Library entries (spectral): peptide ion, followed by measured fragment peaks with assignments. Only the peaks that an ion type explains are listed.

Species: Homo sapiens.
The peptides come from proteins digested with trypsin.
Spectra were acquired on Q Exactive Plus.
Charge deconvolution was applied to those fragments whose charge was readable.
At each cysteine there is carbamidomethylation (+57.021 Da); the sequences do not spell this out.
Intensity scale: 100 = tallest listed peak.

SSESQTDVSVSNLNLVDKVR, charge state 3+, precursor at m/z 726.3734
102.055 17 immonium E
147.076 18 a2
157.061 13 b2-18
175.071 19 b2
175.119 10 y1
199.071 9 internal-SE-18
216.097 5 internal-SQ
217.082 9 internal-SE
286.103 29 b3-18
304.114 6 b3
391.144 3 b4
402.280 8 y3
501.190 3 b5-18
519.203 4 b5
616.375 4 y5
628.874 4 y11^2
720.367 4 prec-18^3
721.925 15 y13^2
843.502 8 y7
893.975 9 y16^2
928.501 2 y17-18^2
928.990 8 y17-17^2
993.007 4 b19-18^2
1157.663 4 y10
1256.722 2 y11
1343.766 49 y12
1557.861 44 y14
1658.907 100 y15
1873.995 80 y17
Conf.: confident, 99%